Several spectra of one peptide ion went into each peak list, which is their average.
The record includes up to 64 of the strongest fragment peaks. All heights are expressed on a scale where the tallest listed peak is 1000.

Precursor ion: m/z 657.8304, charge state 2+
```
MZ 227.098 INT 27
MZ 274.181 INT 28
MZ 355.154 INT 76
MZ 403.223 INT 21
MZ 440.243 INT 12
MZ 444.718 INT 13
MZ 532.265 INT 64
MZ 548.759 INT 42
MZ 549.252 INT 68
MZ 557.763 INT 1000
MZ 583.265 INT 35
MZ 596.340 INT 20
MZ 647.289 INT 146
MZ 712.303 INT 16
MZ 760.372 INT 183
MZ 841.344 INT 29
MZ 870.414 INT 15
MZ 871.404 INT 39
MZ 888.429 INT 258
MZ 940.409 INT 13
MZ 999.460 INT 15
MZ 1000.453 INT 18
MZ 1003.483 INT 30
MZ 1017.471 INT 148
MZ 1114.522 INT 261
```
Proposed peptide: SIPEQLDEEVR, probability 0.99
PTMs: none | Molecular formula: C55H91N15O22 | Calculated mass: 1313.6463 Da | Matched intensity: 96% | Stretches of unproven order: S1-I2, V10-R11
Assigned peaks:
```
MZ 227.098 INT 27 <int PE>
MZ 274.181 INT 28 <y2>
MZ 355.154 INT 76 <int PEQ>
MZ 403.223 INT 21 <y3>
MZ 440.243 INT 12 <unknown>
MZ 444.718 INT 13 <y7^2>
MZ 532.265 INT 64 <y4>
MZ 548.759 INT 42 <y9-H2O^2>
MZ 549.252 INT 68 <y9-NH3^2>
MZ 557.763 INT 1000 <y9^2>
MZ 583.265 INT 35 <int PEQLD>
MZ 596.340 INT 20 <unknown>
MZ 647.289 INT 146 <y5>
MZ 712.303 INT 16 <int PEQLDE>
MZ 760.372 INT 183 <y6>
MZ 841.344 INT 29 <unknown>
MZ 870.414 INT 15 <y7-H2O>
MZ 871.404 INT 39 <y7-NH3>
MZ 888.429 INT 258 <y7>
MZ 940.409 INT 13 <unknown>
MZ 999.460 INT 15 <y8-H2O>
MZ 1000.453 INT 18 <y8-H2O 13C>
MZ 1003.483 INT 30 <unknown>
MZ 1017.471 INT 148 <y8>
MZ 1114.522 INT 261 <y9>
```

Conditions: Source organism: Zea mays. Precursor fragmentation: CID.